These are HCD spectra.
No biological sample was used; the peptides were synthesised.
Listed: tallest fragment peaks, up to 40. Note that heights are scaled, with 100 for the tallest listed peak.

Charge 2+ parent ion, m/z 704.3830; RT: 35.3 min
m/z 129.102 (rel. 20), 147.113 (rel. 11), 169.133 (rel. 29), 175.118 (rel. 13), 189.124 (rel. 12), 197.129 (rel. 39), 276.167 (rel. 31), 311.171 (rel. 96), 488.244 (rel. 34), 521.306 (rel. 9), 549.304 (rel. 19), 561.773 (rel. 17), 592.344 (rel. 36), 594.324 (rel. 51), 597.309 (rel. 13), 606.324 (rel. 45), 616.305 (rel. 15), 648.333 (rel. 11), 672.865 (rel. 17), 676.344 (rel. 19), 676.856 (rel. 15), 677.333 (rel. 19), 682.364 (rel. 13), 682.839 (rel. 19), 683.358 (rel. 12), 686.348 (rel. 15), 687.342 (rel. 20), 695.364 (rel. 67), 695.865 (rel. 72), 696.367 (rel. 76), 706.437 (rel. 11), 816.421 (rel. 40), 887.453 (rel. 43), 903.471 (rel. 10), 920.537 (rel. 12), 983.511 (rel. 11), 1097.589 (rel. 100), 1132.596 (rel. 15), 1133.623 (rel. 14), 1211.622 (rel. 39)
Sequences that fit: {"PVNPLAISQPDTR": "firm, 99%"}
PTMs: none; Elemental formula: C61H102N18O20; Theoretical neutral mass: 1406.7518 Da; Error: -0.2 ppm
Labelled peaks:
169.133 → a2
175.118 → y1
197.129 → b2
276.167 → y2
311.171 → b3
488.244 → y4
521.306 → b5
549.304 → y10++
592.344 → b6
597.309 → y11-H2O++
606.324 → y11++
616.305 → y5
695.865 → p-NH3++
696.367 → p-NH3++ isotope
816.421 → y7
887.453 → y8
983.511 → y9-NH3
1097.589 → y10
1132.596 → b11
1211.622 → y11